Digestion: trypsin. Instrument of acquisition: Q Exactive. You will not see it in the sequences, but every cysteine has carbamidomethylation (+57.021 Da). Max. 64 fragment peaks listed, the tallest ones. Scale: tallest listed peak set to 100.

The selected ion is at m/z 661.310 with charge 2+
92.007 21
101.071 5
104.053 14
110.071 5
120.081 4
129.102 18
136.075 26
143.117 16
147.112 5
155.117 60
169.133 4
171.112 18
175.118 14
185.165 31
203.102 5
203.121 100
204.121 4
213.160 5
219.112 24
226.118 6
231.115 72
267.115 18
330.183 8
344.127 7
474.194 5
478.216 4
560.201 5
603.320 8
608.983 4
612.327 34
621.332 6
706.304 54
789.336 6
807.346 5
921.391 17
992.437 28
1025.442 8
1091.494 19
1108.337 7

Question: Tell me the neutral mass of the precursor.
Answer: The neutral mass is 1320.605 Da, from (m/z − 1.00728) × 2.

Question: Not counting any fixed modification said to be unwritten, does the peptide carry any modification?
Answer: Modifications to report: none.

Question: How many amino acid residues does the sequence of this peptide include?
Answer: The peptide is 12 residues long.

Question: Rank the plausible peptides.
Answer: VMVANTPMDTDK (prob. 99%)

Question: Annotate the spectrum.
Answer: imm. M at 104.05; y1-H2O at 129.10; int(VA-CO) at 143.12; y1 at 147.11; int(VA) at 171.11; a2 at 203.12; b2 at 231.12; b3 at 330.18; int(PMD) at 344.13; y4 at 478.22; int(PMDTD) at 560.20; y6 at 706.30; y7-H2O at 789.34; y7 at 807.35; y8 at 921.39; y9 at 992.44; y10 at 1091.49

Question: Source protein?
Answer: CCT-beta (PANT1444_LOCUS19259, A0A7S0NE50), residues 238 to 249.

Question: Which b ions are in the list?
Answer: b2 and b3.

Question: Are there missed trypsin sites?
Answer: Missed cleavages: none.